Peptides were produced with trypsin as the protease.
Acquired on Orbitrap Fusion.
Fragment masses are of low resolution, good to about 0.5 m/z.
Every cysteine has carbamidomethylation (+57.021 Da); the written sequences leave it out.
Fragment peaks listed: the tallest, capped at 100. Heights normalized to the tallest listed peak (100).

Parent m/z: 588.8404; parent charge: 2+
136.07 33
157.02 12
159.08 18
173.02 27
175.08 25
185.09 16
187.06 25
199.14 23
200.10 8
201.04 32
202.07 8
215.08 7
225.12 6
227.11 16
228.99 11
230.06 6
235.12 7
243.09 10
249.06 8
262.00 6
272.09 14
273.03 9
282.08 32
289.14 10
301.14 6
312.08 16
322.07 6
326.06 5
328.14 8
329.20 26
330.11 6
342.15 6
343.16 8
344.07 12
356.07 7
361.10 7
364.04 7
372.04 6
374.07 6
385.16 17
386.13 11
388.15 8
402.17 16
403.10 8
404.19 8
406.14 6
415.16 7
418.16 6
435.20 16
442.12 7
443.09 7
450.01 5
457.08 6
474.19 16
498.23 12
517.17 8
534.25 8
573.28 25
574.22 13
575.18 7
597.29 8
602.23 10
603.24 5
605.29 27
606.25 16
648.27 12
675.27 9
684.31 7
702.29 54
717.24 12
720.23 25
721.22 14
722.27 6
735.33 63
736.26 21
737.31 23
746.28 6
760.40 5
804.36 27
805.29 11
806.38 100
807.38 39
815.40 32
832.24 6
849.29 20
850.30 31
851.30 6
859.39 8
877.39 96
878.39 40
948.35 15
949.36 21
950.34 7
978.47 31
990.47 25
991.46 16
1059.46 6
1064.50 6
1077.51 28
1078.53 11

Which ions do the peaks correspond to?
y1-H2O = 157.02 | a2 = 159.08 | y1 = 175.08 | b2 = 187.06 | a3 = 272.09 | b3-H2O = 282.08 | y2 = 322.07 | a4 = 343.16 | y3-NH3 = 418.16 | y3 = 435.20 | b5 = 442.12 | y4-NH3 = 517.17 | y4 = 534.25 | y5 = 648.27 | y6 = 735.33 | y6 isotope = 736.26 | y7 = 806.38 | y7 isotope = 807.38 | y8-H2O = 859.39 | y8 = 877.39 | y8 isotope = 878.39 | y9 = 990.47 | y9 isotope = 991.46 | y10-H2O = 1059.46 | y10 = 1077.51 | y10 isotope = 1078.53

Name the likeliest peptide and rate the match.
VSLAASNVIFR, probability 0.99